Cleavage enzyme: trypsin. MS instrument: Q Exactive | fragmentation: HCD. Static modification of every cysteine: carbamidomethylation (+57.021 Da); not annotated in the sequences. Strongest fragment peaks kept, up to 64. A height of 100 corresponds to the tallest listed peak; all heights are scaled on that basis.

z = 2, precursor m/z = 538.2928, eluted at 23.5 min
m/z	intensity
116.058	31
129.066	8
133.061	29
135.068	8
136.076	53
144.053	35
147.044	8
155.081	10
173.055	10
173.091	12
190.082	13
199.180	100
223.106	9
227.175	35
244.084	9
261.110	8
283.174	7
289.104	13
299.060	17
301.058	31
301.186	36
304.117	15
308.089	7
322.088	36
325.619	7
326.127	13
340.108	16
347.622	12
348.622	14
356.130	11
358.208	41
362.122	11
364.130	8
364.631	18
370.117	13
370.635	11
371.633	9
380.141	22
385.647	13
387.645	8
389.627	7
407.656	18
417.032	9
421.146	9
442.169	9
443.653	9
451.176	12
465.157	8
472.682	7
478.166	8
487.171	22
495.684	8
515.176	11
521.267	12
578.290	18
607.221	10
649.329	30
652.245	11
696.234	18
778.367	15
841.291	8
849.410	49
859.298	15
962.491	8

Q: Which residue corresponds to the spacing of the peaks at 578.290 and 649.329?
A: The two peaks differ by 71.039; this matches alanine (A), residue mass 71.037.

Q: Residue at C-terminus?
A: Lysine (K).

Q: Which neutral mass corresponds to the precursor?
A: 1074.571 Da, obtained as 2 × (m/z − 1.00728).

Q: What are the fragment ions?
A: {"y3": 301.19, "y4": 358.21, "y5": 521.27, "y6": 578.29, "y7": 649.33, "y8": 778.37, "y9": 849.41, "y10": 962.49, "b2": 227.18, "y3-H2O": 283.17, "a2": 199.18, "imm(Y)": 136.08}

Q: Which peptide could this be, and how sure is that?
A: LLAEAGYGPGK
Est. probability: 0.99
Alternatives: -

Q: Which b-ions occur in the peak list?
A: b2.

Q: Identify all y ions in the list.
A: y3, y4, y5, y6, y7, y8, y9 and y10.